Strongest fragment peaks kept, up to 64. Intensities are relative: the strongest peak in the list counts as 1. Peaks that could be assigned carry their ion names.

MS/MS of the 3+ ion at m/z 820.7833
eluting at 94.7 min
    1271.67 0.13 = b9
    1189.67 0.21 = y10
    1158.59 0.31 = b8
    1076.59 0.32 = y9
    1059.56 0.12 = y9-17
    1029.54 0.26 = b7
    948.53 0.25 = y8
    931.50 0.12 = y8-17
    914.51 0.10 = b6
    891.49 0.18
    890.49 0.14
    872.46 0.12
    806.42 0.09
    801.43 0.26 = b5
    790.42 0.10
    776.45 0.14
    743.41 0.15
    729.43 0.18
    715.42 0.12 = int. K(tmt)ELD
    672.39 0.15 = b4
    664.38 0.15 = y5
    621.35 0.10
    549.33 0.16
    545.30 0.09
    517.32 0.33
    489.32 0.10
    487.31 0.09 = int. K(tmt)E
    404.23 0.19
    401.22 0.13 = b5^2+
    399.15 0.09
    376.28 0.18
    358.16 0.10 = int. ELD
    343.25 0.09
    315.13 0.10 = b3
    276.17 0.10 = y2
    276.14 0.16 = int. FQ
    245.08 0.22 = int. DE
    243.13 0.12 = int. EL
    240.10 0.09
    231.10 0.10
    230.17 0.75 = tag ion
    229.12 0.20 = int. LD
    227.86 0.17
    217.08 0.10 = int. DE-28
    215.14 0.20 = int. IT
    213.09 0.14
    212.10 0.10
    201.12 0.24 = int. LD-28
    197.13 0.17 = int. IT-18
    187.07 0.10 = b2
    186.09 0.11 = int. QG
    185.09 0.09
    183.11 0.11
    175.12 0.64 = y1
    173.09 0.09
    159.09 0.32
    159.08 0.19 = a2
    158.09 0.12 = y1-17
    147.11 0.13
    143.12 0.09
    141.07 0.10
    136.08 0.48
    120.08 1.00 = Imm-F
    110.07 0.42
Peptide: DAQK(tmt)ELDEIIQQGVFQITR, 0.99
Mods: a TMT 6/10/11-plex tag on K4
Monoisotopic mass: 2459.3223 Da
Mass error: +2.3 ppm
Explained intensity: 60%
Bond coverage: 13 of 18
Protein match: ATP-dependent RNA helicase SUV3 homolog, mitochondrial (Suv3, Q9VN03)
Species: Drosophila melanogaster
Neutral mass: 2459.328 Da
Residues whose order the peaks leave open: D1-A2, Q12-V14, F15-I17

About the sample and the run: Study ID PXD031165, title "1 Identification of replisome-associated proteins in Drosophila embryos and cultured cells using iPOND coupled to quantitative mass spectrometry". Organism of origin: Drosophila melanogaster. The sample: extract: iPOND streptavidin pull-down of EdU-labelled nascent chromatin; multiplexed conditions: EdU pulse and thymidine chase replicates. Proteins were cut into peptides with trypsin. Which fragmentation method? HCD.